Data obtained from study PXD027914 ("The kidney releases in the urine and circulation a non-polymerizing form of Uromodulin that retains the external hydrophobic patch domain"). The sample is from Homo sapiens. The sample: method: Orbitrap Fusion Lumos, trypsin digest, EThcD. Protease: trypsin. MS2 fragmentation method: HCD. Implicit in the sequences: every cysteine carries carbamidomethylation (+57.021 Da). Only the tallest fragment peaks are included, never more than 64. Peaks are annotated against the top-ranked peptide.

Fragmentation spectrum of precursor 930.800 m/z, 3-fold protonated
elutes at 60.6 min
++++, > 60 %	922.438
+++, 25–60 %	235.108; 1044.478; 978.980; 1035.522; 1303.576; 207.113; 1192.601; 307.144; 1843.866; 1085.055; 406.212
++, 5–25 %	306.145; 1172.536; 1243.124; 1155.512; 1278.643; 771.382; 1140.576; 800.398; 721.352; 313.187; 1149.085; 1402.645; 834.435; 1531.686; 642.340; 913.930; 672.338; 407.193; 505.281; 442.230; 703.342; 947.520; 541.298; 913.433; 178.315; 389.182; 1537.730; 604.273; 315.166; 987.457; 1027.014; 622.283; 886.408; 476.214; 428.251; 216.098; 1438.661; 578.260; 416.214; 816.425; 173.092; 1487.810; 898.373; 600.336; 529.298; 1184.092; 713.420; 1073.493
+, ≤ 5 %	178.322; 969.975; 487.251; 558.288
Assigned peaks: nothing assigned
Leading candidate: no confident match
Observed mass: 2789.378 Da